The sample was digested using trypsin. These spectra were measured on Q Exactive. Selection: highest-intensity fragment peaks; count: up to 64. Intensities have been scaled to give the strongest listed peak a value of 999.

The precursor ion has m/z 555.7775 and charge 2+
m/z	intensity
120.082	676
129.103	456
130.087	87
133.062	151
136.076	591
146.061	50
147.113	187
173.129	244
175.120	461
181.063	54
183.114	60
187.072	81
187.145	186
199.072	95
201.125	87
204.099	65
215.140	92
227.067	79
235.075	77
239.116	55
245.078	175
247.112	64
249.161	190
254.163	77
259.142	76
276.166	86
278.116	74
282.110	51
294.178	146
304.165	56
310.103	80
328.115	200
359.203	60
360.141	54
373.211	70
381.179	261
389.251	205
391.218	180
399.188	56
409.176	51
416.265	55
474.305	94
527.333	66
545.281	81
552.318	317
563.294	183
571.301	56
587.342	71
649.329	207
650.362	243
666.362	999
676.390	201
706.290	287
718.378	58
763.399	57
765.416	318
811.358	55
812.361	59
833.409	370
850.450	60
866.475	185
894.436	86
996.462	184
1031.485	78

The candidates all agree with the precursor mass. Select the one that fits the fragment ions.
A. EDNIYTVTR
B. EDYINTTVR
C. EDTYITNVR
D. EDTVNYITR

EDTVNYITR (D).

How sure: 0.99
Assigned peaks:
ion	m/z
imm. Y	136.076
y1	175.120
b2-18	227.067
b2	245.078
y2-17	259.142
y2	276.166
b3-18	328.115
y3	389.251
y4	552.318
y5-17	649.329
y5	666.362
y6	765.416
y7	866.475